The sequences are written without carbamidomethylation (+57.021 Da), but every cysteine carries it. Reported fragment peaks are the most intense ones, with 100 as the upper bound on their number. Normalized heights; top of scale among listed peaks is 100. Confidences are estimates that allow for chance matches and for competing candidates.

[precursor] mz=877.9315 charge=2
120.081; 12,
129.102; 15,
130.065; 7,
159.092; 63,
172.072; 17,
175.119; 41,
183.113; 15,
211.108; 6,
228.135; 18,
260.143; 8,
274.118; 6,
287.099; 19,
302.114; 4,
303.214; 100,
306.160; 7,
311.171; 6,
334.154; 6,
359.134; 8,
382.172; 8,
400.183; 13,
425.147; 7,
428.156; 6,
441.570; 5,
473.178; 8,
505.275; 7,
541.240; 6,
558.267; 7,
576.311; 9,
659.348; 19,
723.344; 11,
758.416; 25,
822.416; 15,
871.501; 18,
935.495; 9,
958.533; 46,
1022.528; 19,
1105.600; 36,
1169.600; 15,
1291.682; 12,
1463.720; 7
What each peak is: [(175.119, "y(1)"), (303.214, "y(2)"), (505.275, "y(4)"), (576.311, "y(5)"), (723.344, "y(6)"), (822.416, "y(7)"), (935.495, "y(8)"), (1022.528, "y(9)"), (1169.600, "y(10)"), (228.135, "b(2)"), (400.183, "b(4)"), (659.348, "y(6)-CH4SO"), (758.416, "y(7)-CH4SO"), (871.501, "y(8)-CH4SO"), (958.533, "y(9)-CH4SO"), (1105.600, "y(10)-CH4SO"), (1291.682, "y(11)-CH4SO"), (1463.720, "y(13)-CH4SO"), (211.108, "b(2)-NH3"), (382.172, "b(4)-H2O"), (172.072, "internal NG"), (274.118, "internal DW-CO"), (287.099, "internal NGD"), (302.114, "internal DW"), (306.160, "internal WF-CO"), (334.154, "internal WF"), (359.134, "internal GDW"), (473.178, "internal NGDW"), (120.081, "immonium F"), (159.092, "immonium W")]
Suggested sequence: LNGDWFSIVM[Oxidation]ASDKR (firm)
Modified residues: oxidation on M10; Elemental formula: C77H119N21O24S; Error: +1.5 ppm; Explained intensity: 88%; Bonds covered: 11 of 14; Precursor neutral mass: 1753.848 Da

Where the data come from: Taxon: Rattus norvegicus. Sample details: method: nanoLC-MS/MS, data-dependent acquisition, label-free. Digest: trypsin.